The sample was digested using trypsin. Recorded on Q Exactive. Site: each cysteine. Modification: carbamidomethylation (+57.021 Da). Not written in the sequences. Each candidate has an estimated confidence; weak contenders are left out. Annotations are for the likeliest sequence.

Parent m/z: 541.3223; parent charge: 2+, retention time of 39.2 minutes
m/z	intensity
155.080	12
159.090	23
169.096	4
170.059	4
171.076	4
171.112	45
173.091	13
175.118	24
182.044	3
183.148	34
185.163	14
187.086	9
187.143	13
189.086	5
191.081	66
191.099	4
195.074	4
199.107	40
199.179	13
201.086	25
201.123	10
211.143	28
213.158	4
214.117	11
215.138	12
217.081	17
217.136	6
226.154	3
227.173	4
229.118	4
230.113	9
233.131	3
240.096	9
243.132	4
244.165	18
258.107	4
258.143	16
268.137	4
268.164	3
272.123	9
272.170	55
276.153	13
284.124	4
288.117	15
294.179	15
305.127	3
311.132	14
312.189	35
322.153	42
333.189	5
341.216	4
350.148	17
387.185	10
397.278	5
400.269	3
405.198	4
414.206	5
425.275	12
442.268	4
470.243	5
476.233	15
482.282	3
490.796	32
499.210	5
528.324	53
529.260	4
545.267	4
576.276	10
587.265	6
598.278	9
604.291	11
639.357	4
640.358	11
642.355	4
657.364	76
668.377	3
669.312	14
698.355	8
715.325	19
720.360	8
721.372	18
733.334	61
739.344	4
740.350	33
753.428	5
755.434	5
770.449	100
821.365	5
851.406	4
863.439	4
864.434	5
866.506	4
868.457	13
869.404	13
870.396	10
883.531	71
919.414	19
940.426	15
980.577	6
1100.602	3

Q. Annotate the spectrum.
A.
y6	770.449
y5	657.364
y7	883.531
y4	528.324
a2	171.112
b2	199.107
b3	312.189
y8++	490.796
y2	244.165
b3-H2O	294.179
b4	425.275
y8	980.577
y6-NH3	753.428
internal EQR	414.206
a4	397.278
y7-NH3	866.506
y7++	442.268
y5-H2O	639.357
y8-NH3++	482.282
y3	400.269
y2-H2O	226.154

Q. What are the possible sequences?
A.
1. TPLLEQRPK, very strong

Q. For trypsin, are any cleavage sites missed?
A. None present.

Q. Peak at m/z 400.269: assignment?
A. For m/z 400.269, the assignment is y3: the last 3 residues (RPK), charge 1+.